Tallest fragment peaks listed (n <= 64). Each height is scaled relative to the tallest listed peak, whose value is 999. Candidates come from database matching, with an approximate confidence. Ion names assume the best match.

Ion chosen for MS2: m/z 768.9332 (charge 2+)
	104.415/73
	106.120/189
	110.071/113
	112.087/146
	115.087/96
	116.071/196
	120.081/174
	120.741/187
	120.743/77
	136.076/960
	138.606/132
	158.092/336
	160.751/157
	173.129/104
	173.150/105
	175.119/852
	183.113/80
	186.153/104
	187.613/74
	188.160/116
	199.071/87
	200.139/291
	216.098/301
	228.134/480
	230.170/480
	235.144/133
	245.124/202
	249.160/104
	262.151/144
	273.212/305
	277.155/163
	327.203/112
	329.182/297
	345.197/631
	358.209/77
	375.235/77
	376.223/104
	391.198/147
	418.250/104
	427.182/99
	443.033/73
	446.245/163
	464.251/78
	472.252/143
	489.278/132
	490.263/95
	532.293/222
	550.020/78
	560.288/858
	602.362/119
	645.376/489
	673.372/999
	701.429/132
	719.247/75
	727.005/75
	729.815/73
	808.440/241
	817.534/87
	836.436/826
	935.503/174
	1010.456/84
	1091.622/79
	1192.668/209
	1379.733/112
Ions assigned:
immonium R-NH3	112.087
immonium Y	136.076
y1-NH3	158.092
y1	175.119
internal-NL-CO	200.139
internal-TN	216.098
internal-NL	228.134
intact tag	230.170
y2-NH3	245.124
internal-LY-CO	249.160
y2	262.151
internal-LY	277.155
internal-VIN	327.203
internal-TNL	329.182
b1	345.197
y3-NH3	358.209
y3	375.235
internal-LYV	376.223
internal-NLY	391.198
a2	418.250
b2	446.245
y4-NH3	472.252
y4	489.278
internal-NLYV	490.263
a3	532.293
b3	560.288
y5	602.362
a4	645.376
b4	673.372
y6	701.429
a5	808.440
b5	836.436
b6	935.503
y9	1091.622
y10	1192.668
Rank 1: [+229.1629]-DTNLYVINLSR
Confidence: 0.99
Formula: C65[13C]4H114N17[15N]O21 | Calculated mass: 1535.8510 Da | Mass error: +0.5 ppm | Share of listed intensity explained: 77% | Taxon: Drosophila melanogaster | Measured neutral mass: 1535.852 Da | Residues the ladder does not order: none

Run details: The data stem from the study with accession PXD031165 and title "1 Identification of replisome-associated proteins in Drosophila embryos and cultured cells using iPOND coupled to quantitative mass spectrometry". Taxon: Drosophila melanogaster. The sample: material: whole embryos; time: 3-5 h after egg laying (post-MZT); extract: iPOND streptavidin pull-down of EdU-labelled nascent chromatin; multiplexed conditions: EdU pulse and thymidine chase replicates. The digest was prepared with trypsin. Peptide fragmentation: HCD.